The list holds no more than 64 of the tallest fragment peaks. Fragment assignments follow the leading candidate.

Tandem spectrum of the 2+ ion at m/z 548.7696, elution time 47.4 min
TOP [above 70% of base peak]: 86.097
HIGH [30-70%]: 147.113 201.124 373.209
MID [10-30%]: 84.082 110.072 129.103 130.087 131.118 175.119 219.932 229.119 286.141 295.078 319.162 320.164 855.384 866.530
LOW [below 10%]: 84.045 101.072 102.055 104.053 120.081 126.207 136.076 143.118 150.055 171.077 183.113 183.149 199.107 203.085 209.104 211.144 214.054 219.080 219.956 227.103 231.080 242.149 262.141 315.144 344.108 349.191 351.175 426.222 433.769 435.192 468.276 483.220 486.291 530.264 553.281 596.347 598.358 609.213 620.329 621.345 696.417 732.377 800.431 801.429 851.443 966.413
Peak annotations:
84.045: Q-NH3 immonium
84.082: K-NH3 immonium
86.097: L/I immonium
101.072: Q immonium
104.053: M immonium
120.081: F immonium
129.103: y1-H2O
130.087: y1-NH3
147.113: y1
242.149: b2
349.191: y3
553.281: y5
855.384: y8
966.413: y9-NH3
Call: IQGNMGFAMK
Confidence: 85%
Could also be: something unlisted (confidence 15%)
Mods: none; Formula: C47H77N13O13S2; Theoretical neutral mass: 1095.5205 Da; Bonds covered: 4 of 9; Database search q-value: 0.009; Species: Drosophila melanogaster; Precursor neutral mass: 1095.525 Da
Another precursor seems to contribute: M[+15.9949]M[+15.9949]WQIPEK/2 at m/z 547.75, with b2 295.078, y3 373.209, y4 486.291, b4 609.213, y6 800.431

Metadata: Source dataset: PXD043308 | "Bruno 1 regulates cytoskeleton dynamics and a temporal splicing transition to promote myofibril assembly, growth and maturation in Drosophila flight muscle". Sample species: Drosophila melanogaster. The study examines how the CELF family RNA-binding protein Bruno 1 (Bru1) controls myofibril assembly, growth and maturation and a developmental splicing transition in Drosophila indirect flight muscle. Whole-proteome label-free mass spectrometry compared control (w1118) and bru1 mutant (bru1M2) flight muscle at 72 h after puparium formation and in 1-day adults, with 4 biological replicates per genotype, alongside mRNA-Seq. Recorded for this sample: material: flight muscle. Digest: trypsin. Note that the data were acquired on Q Exactive HF with HCD fragmentation.